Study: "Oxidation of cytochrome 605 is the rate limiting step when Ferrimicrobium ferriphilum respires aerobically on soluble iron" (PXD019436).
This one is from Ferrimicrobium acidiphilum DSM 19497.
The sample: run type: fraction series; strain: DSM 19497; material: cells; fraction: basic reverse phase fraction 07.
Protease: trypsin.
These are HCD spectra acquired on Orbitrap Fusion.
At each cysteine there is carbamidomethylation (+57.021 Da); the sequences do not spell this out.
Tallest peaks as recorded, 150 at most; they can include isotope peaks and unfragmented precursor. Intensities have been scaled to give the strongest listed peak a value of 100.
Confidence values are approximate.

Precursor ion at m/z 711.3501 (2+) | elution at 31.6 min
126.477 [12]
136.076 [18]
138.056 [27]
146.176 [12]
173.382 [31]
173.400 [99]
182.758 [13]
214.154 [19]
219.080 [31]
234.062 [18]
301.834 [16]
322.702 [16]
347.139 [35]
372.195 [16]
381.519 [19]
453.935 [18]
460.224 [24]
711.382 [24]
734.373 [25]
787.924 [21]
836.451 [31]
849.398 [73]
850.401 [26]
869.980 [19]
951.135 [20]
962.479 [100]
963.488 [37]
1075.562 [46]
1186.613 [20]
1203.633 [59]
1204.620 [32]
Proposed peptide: AM[+15.9949]QIIDELESTR
Certainty: good, 90%
Modifications: oxidation on M2
Precursor mass error: -0.8 ppm
Intensity explained: 50%
Bond coverage: 5 of 11
Protein: Anthranilate synthase component 1 (trpE, A0A0D8FUL2)
Location: 410-421
Taxon: Ferrimicrobium acidiphilum
Order taken from the database: A1-M2, E7-R12
Fragment ions:
y6	734.373
y7	849.398
y8	962.479
y9	1075.562
y10	1203.633
b2	219.080
b3	347.139
b4	460.224
y10-NH3	1186.613
y7 M+1	850.401
y8 M+1	963.488